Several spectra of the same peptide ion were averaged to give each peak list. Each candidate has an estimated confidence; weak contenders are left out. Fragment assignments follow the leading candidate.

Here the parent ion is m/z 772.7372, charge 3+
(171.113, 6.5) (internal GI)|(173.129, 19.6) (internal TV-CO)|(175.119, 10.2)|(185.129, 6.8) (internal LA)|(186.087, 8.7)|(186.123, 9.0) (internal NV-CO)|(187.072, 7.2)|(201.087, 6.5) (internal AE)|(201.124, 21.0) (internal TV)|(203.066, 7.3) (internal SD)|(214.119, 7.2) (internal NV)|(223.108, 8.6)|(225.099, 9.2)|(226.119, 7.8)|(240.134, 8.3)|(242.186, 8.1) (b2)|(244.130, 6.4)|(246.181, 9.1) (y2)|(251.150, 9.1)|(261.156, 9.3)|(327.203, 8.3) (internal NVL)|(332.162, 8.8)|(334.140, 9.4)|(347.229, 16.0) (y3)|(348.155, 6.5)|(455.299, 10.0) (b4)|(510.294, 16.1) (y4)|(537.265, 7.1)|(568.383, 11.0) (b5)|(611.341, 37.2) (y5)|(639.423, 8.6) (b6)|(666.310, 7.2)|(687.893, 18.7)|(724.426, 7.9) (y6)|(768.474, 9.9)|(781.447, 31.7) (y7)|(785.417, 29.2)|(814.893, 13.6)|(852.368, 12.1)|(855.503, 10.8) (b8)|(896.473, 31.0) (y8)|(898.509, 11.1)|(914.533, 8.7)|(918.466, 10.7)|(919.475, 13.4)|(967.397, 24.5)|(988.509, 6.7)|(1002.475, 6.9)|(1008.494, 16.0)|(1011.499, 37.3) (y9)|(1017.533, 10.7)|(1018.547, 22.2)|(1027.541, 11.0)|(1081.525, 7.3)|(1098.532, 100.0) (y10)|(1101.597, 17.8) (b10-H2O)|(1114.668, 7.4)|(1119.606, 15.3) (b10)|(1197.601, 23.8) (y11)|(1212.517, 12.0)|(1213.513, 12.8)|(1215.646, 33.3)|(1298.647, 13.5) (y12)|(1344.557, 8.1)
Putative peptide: LKNVLAESYTVSDDGITYTVK
Probability correct: 99%
Molecular formula: C103H166N24O36
Theoretical neutral mass: 2315.1897 Da
Share of listed intensity explained: 54%
Bonds covered: 16 of 20

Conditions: Species sampled: Escherichia coli. The fragmentation method was HCD.